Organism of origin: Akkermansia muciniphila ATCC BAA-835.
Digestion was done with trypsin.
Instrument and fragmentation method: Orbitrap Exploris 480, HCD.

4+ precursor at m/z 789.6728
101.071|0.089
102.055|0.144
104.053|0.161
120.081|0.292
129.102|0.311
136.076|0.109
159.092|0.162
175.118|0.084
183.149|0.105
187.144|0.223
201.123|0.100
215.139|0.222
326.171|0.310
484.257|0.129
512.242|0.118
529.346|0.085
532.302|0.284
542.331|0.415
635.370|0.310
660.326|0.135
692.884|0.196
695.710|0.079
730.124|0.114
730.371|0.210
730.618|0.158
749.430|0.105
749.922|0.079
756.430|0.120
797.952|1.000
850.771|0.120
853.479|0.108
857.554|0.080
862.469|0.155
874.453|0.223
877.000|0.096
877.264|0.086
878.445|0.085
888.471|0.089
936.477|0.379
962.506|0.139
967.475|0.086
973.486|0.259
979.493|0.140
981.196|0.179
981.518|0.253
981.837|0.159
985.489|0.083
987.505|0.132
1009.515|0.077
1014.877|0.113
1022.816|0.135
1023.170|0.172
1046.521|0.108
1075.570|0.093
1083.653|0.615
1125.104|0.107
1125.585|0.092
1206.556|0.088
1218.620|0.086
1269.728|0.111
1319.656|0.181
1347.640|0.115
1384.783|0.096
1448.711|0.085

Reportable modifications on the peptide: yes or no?
No reportable modification.

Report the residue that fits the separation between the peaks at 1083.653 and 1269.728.
Here the gap is 186.075, a match for tryptophan (W) with its residue mass of 186.079.

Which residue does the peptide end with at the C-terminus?
It is arginine (R).

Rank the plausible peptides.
{"ITDYAERLIDELEPLDWPESIKLLQR": "secure, 99%"}

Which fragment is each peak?
101.071: imm(Q)
102.055: imm(E)
136.076: imm(Y)
159.092: imm(W)
175.118: y1
187.144: a2
201.123: int SI
215.139: b2
326.171: int PLD
529.346: y4
532.302: y13+++
542.331: y9++
635.370: y10++
660.326: b11++
692.884: y11++
749.430: y12++
797.952: y13++
853.479: y14-H2O++
857.554: y7
862.469: y14++
888.471: y22+++
962.506: b8
981.196: y24+++
1014.877: y25+++
1075.570: b9
1083.653: y9
1269.728: y10
1319.656: b11
1384.783: y11

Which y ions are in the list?
y1, y4, y7, y9, y10, y11, y12, y13, y14, y22, y24 and y25.

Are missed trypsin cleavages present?
2 found, after R7 and K22.

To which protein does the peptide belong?
Leucine--tRNA ligase (leuS, B2UM29), residues 231 to 256.